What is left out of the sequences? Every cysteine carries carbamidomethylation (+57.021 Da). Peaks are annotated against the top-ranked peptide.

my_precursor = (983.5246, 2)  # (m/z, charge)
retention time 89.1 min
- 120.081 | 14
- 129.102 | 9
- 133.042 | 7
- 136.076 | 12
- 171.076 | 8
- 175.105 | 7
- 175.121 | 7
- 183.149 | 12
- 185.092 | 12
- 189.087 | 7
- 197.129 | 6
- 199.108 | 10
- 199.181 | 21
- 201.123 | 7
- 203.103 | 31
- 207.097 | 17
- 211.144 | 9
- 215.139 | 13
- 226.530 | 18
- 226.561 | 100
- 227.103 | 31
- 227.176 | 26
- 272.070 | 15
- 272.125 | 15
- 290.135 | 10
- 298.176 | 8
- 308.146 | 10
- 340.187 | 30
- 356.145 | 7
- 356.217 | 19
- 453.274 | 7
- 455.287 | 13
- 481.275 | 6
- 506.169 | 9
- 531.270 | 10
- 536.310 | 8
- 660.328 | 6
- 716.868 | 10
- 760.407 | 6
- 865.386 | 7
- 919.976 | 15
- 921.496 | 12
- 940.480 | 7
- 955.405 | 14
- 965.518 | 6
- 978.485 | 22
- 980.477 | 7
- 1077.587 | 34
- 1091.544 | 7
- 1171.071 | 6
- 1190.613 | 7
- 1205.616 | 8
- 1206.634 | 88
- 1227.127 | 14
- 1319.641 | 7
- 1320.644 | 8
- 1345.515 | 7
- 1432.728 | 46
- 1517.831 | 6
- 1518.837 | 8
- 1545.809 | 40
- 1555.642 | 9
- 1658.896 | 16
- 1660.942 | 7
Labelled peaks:
y2 +TS	207.097
y3 +T	308.146
y7	760.407
b2 +LL	227.176
b3 +E	356.217
b4 +V	455.287
b8	921.496
b10 +GV	1077.587
b11 +E	1206.634
b13 +PE	1432.728
b13^2	716.868
b14 +L	1545.809
b15 +I	1658.896
y2-18	189.087
y3-18	290.135
a2	199.181
int(PEL)	340.187
int(EPE)	356.145
Putative peptide: LLEVLSEHGVEPELITTS - secure
Modifications: none; Calculated monoisotopic mass: 1965.0306 Da; Mass error: +2.0 ppm; Bonds covered: 10 of 17; Protein match: Aspartokinase (Ferpe_0314, H9UAB2); Residues: 364-381; Measured neutral mass: 1965.035 Da; Peptide ends: one end was not made by the enzyme; Order not fixed by the main ion series: L5-H8, G9-V10, P12-E13, T17-S18

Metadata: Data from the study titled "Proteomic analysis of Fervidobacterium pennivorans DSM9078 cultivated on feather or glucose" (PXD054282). The sample derives from Fervidobacterium pennivorans DSM 9078. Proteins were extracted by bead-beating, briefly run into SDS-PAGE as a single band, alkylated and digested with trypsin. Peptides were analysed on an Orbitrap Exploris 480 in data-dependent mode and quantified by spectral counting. Sample details: strain: DSM 9078; genome: CP003260. enzyme=trypsin. The peptides were measured on Orbitrap Exploris 480.